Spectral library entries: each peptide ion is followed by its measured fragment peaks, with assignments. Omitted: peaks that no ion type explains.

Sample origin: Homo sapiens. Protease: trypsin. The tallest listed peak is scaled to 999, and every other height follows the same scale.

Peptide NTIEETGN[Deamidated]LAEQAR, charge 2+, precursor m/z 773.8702
158.093 30 y1-NH3
175.119 380 y1
188.103 221 a2
198.087 286 b2-H2O
216.098 414 b2
246.155 48 y2
311.172 187 b3-H2O
329.184 139 b3
372.178 64 internal IEE
374.215 86 y3
458.225 65 b4
485.251 60 y4-H2O
503.258 97 y4
574.294 228 y5
687.380 572 y6
784.399 30 y7-H2O
802.406 255 y7
859.428 647 y8
942.461 63 y9-H2O
960.476 673 y9
1071.509 147 y10-H2O
1089.517 580 y10
1200.550 229 y11-H2O
1218.561 999 y11
1331.641 272 y12
Reliability: 99%

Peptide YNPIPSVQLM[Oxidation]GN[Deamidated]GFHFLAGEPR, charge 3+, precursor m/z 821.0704
157.097 34 internal PS-CO
167.081 45 internal PS-H2O
175.119 57 y1
183.149 466 internal PI-CO
185.092 85 internal PS
211.144 101 internal PI
212.103 28 internal NP
227.103 22 internal EP
228.135 33 internal VQ
242.150 31 internal QL
250.119 52 a2
261.088 78 b2-NH3
266.150 85 internal PSV-H2O
272.172 325 y2
278.114 648 b2
284.161 47 internal PSV
315.166 38 internal SVQ
325.189 52 internal NPI
358.140 26 b3-NH3
375.167 145 b3
412.220 161 internal PSVQ
458.236 84 y4
460.254 96 a4
471.226 24 b4-NH3
488.253 46 b4
525.305 61 internal PSVQL
529.273 142 y5
642.361 138 y6
789.425 138 y7
845.906 29 y15 2+
926.484 108 y8
1073.547 55 y9
1130.575 323 y10
1227.583 31 y11-H2O
1245.600 102 y11
1302.620 363 y12
1385.660 193 y13-CH4SO
1449.657 131 y13
1498.753 92 y14-CH4SO
1562.753 228 y14
1673.779 149 y15-NH3
1725.865 51 y16-CH4SO
1789.862 70 y16
1876.906 57 y17
1909.954 455 y18-CH4SO
1955.941 120 y18-H2O
1973.953 999 y18
2184.083 35 y20
Reliability: 99%